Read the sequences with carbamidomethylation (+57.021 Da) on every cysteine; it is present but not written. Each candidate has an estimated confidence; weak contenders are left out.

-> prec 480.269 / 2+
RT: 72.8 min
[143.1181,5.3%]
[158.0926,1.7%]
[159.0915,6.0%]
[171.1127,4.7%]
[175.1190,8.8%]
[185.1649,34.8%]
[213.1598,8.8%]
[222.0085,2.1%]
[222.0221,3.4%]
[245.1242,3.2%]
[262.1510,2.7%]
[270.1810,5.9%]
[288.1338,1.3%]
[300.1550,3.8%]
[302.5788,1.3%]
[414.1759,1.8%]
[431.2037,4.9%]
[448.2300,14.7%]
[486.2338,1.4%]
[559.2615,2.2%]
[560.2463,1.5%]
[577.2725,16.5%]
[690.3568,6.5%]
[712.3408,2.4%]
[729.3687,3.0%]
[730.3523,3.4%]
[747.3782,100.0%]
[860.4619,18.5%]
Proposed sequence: VLGLEWSR
Confidence: 99%
Molecular formula: C44H70N12O12; Theoretical neutral mass: 958.5236 Da; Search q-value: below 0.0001; Measured neutral mass: 958.523 Da
What each peak is:
  747.3782 y6
  185.1649 a2
  860.4619 y7
  577.2725 y4
  448.2300 y3
  213.1598 b2
  175.1190 y1
  690.3568 y5
  159.0915 imm(W)
  270.1810 b3
  143.1181 int LG-CO
  431.2037 y3-NH3
  171.1127 int LG
  300.1550 int GLE
  730.3523 y6-NH3
  245.1242 y2-NH3
  729.3687 y6-H2O
  262.1510 y2
  559.2615 y4-H2O
  158.0926 y1-NH3
  560.2463 y4-NH3
  486.2338 int GLEW

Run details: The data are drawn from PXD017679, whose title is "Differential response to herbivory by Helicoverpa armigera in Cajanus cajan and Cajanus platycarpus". This one is from Cajanus cajan. Conditions of this sample: material: leaf. Proteins were proteolysed with trypsin. Spectra were acquired on Q Exactive HF.